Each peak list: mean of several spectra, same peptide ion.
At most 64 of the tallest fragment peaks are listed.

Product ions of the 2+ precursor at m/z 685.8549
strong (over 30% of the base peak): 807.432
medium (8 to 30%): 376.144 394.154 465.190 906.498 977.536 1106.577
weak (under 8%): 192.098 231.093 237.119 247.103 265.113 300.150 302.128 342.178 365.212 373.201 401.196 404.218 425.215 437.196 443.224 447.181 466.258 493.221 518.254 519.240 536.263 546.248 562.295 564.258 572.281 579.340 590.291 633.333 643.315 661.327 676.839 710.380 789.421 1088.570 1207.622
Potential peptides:
- YTEAVPMLTFAK: confident, 99%
Modifications: none; Molecular formula: C64H99N13O18S; Intensity explained: 93%; Backbone bonds with an ion: 9 of 11
Fragment annotation: int TE (231.093) | a2 (237.119) | b2-H2O (247.103) | b2 (265.113) | int EAV (300.150) | int TEA (302.128) | int PML (342.178) | y3 (365.212) | b3-H2O (376.144) | b3 (394.154) | int TEAV (401.196) | y7++ (404.218) | a4 (437.196) | int PMLT (443.224) | b4-H2O (447.181) | b4 (465.190) | y4 (466.258) | a5 (536.263) | b5-H2O (546.248) | b5 (564.258) | y5 (579.340) | int PMLTF (590.291) | int PMLTFA (661.327) | precursor-H2O++ (676.839) | y6 (710.380) | y7-H2O (789.421) | y7 (807.432) | y8 (906.498) | y9 (977.536) | y10-H2O (1088.570) | y10 (1106.577) | y11 (1207.622)

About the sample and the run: Species of origin: Zea mays. Fragmentation technique: CID.